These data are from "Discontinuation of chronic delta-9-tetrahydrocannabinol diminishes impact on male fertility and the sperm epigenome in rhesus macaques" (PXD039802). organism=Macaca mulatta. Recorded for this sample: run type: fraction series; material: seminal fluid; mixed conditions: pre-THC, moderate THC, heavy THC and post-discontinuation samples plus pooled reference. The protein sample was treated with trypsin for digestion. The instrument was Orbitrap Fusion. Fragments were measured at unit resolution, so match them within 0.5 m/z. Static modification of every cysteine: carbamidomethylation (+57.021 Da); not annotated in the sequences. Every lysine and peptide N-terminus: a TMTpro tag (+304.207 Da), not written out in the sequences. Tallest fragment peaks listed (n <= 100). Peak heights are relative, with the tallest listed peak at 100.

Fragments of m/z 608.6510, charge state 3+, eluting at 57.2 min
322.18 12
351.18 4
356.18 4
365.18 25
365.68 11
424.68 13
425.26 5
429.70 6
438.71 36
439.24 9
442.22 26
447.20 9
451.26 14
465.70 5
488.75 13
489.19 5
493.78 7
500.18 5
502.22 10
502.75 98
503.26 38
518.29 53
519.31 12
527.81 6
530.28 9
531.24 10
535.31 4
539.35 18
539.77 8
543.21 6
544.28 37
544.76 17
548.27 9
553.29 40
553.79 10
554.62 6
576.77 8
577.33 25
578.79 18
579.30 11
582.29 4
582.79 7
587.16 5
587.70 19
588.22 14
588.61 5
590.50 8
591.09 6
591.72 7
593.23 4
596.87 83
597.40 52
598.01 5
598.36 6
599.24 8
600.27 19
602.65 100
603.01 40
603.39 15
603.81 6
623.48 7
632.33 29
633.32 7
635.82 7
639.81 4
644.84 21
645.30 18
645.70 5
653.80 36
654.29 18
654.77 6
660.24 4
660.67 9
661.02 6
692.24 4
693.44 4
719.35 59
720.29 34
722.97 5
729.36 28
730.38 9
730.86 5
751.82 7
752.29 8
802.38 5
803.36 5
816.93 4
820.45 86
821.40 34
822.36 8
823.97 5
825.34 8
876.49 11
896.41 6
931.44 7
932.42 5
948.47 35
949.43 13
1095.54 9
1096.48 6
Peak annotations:
322.18,y2
518.29,y4
632.33,y5
719.35,y6
820.45,y7
948.47,y8
1095.54,y9
548.27,y9²⁺
442.22,b1
543.21,b2
600.27,b3
729.36,b4
365.18,b4²⁺
876.49,b5
438.71,b5²⁺
502.75,b6²⁺
553.29,b7²⁺
596.87,b8²⁺
653.80,b9²⁺
751.82,b11²⁺
582.29,b3-H2O
544.28,b7-H2O²⁺
644.84,b9-H2O²⁺
602.65,precursor-H2O³⁺
519.31,y4 iso1
633.32,y5 iso1
720.29,y6 iso1
730.38,b4 iso1
821.40,y7 iso1
949.43,y8 iso1
1096.48,y9 iso1
Best candidate: HTGEFQTSNPVFR
Probability correct: 99%
Modifications: only the fixed ones
Formula: C75[13C]7H123N21[15N]2O24
Theoretical neutral mass: 1822.9287 Da
Precursor error: +1.4 ppm
Explained intensity: 59%
Bonds covered: 10 of 12
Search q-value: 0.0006
Neutral mass: 1822.931 Da